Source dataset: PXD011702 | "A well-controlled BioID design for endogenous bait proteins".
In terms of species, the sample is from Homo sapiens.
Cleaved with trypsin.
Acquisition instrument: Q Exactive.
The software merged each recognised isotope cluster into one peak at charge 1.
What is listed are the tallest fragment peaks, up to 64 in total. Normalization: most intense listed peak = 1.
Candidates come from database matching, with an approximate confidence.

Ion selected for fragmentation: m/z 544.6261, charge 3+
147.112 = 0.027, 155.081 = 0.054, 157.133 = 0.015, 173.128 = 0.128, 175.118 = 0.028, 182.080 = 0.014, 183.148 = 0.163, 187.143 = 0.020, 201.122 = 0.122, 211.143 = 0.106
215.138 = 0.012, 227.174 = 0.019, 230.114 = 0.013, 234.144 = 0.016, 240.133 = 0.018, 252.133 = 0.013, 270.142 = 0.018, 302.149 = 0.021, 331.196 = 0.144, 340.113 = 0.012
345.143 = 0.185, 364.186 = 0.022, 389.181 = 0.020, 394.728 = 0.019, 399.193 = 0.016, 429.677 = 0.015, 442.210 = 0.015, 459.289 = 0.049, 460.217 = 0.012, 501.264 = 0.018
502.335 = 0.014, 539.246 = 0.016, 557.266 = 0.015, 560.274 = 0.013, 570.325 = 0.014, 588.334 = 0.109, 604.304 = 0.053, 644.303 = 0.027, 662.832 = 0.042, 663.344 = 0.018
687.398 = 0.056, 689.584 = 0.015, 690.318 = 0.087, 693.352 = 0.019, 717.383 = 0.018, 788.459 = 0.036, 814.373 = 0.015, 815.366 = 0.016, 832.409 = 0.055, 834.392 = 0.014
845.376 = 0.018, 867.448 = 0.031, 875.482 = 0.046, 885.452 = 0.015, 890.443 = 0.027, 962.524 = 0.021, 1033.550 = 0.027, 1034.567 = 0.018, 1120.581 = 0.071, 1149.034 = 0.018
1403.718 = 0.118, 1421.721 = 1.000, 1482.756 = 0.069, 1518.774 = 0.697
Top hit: LPPGFSASSTVEKPSK
Conf.: 99%
Molecular formula: C73H118N18O24; Theoretical neutral mass: 1630.8566 Da; Error: -0.1 ppm; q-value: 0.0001; From protein: Nuclear pore complex protein Nup155 (NUP155, O75694); Species: Homo sapiens
Matched peaks: {"y1": 147.112, "y2": 234.144, "y3": 331.196, "y4": 459.289, "y5": 588.334, "y6": 687.398, "y7": 788.459, "y7++": 394.728, "y8": 875.482, "y9": 962.524, "y10": 1033.550, "y11": 1120.581, "y13++": 662.832, "y14": 1421.721, "y15": 1518.774, "b2": 211.143, "y5-H2O": 570.325, "y14-H2O": 1403.718, "a2": 183.148, "int(PG)": 155.081, "int(TV-CO)": 173.128, "int(TV)": 201.122, "int(PPG)": 252.133, "int(PGF)": 302.149, "int(PGFS)": 389.181, "int(PGFSA)": 460.217, "int(PPGFSA)": 557.266}